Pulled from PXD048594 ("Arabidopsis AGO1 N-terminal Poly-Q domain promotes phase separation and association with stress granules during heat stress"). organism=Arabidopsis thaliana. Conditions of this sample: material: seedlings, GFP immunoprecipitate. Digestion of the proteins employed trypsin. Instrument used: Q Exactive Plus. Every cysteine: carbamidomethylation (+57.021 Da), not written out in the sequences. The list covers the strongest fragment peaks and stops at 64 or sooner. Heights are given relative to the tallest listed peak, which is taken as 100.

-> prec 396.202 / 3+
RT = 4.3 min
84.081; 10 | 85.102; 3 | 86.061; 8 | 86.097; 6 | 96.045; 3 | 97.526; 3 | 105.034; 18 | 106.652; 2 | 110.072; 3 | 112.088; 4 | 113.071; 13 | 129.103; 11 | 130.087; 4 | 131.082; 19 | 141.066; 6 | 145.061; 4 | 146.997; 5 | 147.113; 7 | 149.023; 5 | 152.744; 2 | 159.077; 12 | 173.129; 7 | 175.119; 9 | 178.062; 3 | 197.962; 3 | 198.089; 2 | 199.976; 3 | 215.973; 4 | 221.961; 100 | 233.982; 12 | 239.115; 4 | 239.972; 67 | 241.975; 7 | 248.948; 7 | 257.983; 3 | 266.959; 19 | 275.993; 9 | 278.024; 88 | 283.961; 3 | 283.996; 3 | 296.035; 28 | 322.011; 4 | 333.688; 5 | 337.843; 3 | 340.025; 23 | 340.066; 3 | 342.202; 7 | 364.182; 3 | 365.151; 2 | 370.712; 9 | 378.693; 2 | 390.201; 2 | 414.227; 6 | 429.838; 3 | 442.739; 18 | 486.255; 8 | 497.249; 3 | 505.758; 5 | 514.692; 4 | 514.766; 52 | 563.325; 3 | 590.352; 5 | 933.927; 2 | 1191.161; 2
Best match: GTGSGSGPGPTRR
Posterior probability: 0.99
Matched intensity: 23%; Observed mass: 1185.584 Da; Order taken from the database: G1-T2, P8-R12
Fragment matches: Imm-R-NH3 112.088, a2 131.082, b2-H2O 141.066, b2 159.077, y1 175.119, b3-H2O 198.089, y6-NH3 2+ 333.688, y6 2+ 342.202, y7 2+ 370.712, p-H2O 3+ 390.201, y8 2+ 414.227, y9 2+ 442.739, y10 2+ 486.255, y11-H2O 2+ 505.758, y11 2+ 514.766